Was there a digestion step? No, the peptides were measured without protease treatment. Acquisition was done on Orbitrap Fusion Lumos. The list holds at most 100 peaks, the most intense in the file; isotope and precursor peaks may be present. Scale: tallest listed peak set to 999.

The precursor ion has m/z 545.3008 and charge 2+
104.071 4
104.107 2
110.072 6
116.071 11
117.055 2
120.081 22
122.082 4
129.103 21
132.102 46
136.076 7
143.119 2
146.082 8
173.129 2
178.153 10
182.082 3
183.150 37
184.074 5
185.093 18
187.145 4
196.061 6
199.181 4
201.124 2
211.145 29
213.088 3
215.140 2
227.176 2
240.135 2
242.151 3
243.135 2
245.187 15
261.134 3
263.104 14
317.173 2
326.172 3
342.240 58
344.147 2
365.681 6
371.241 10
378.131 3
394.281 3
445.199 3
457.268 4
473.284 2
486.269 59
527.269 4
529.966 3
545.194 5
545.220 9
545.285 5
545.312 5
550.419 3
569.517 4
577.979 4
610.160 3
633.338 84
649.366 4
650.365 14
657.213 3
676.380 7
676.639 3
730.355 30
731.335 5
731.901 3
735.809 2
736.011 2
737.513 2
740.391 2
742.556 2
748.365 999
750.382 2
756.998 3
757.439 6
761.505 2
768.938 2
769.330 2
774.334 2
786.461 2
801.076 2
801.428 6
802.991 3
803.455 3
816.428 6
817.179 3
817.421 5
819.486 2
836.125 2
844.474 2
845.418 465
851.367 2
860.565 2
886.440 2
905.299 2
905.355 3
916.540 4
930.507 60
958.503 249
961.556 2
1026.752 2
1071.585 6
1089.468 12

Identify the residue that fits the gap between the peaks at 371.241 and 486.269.
Gap of 115.028 observed, consistent with residue mass 115.027 for aspartate (D).

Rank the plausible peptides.
1) RTLDFDPLL	firm, 99%

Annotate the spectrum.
{"120.081": "imm. F", "132.102": "y1", "183.150": "int PL-CO", "185.093": "int DP-CO", "187.145": "int TL-CO", "211.145": "int PL", "213.088": "int DP", "215.140": "int TL", "227.176": "y2-H2O", "245.187": "y2", "263.104": "int DF", "317.173": "b5++", "326.172": "int DPL", "342.240": "y3", "365.681": "b6-H2O++", "371.241": "b3", "378.131": "int DFD", "457.268": "y4", "486.269": "b4", "633.338": "b5", "730.355": "b6-H2O", "731.335": "b6-NH3", "748.365": "b6", "817.421": "a7", "845.418": "b7", "930.507": "a8", "958.503": "b8"}